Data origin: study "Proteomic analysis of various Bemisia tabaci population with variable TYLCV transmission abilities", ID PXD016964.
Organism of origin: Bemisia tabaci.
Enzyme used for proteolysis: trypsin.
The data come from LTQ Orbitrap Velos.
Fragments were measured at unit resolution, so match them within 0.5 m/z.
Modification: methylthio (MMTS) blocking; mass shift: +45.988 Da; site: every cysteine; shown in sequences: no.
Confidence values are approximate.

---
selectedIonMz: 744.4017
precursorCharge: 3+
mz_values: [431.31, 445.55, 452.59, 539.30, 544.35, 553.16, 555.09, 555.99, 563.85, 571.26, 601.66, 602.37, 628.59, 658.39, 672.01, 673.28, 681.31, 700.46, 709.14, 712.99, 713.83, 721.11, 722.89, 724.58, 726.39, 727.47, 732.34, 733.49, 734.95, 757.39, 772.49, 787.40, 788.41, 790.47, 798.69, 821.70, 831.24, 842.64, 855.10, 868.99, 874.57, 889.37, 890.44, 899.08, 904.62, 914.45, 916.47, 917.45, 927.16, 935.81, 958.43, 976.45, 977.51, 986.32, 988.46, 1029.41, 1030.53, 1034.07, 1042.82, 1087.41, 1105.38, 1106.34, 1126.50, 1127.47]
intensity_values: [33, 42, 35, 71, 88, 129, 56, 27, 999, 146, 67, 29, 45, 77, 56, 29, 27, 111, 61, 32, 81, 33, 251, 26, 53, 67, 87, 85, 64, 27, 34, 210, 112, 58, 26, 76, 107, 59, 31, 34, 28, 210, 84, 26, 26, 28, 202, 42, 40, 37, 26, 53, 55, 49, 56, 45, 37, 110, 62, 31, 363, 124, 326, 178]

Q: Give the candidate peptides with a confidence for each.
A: VTAHNPIGVSEPLESEPITIK (confidence 99%)

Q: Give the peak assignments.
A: 563.85 = y10++ | 1105.38 = b11 | 1126.50 = y10 | 722.89 = b14++ | 889.37 = b9 | 787.40 = y7 | 916.47 = y8 | 1127.47 = y10 M+1 | 571.26 = y5 | 553.16 = b11++ or y5-H2O | 1106.34 = b11 M+1 | 788.41 = y7 M+1 | 700.46 = y6 | 1034.07 = b20-H2O++ | 831.24 = b16++ | 544.35 = b11-H2O++ | 890.44 = b9 M+1 | 713.83 = b14-H2O++ | 658.39 = b13++ | 790.47 = b8 | 976.45 = b10 | 1029.41 = y9 | 917.45 = y8 M+1 | 1030.53 = y9 M+1 | 855.10 = y16++

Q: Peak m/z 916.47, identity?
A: The peak at m/z 916.47 belongs to y8, i.e. the last 8 residues (ESEPITIK), charge 1+.

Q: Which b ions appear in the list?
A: b8, b9, b10, b11, b13, b14 and b16.